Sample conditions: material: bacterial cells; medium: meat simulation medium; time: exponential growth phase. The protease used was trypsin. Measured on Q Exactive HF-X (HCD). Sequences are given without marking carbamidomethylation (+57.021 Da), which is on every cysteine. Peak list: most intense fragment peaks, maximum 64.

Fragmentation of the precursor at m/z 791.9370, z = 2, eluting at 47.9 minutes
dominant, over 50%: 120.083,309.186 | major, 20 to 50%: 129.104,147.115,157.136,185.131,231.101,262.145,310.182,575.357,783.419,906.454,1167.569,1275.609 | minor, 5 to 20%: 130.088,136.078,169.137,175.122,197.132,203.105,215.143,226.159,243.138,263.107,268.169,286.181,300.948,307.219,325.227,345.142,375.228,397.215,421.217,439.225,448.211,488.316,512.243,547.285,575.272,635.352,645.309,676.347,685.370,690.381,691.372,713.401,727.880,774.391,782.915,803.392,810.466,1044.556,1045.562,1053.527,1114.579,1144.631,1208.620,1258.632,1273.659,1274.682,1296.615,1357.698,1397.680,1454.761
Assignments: 147.115: y1; 310.182: y2; 439.225: y3; 685.370: y5; 1114.579: y9; 1258.632: y11; 1357.698: y12; 1454.761: y13; 727.880: y13++; 226.159: b2; 325.227: b3; 1045.562: b10; 1144.631: b11; 129.104: y1-H2O; 130.088: y1-NH3; 421.217: y3-H2O; 307.219: b3-H2O; 782.915: prec-H2O++; 783.419: prec-NH3++; 120.083: F immonium; 136.078: Y immonium
First choice: KPVGSGPFQFVEYK (prob. 0.90)
Molecular formula: C76H111N17O20 | Calculated monoisotopic mass: 1581.8191 Da | Precursor mass error: +25.5 ppm | Share of listed intensity explained: 34% | Bonds covered: 9 of 13 | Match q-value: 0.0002 | Measured neutral mass: 1581.859 Da | Order taken from the database: G4-S5, G6-Q9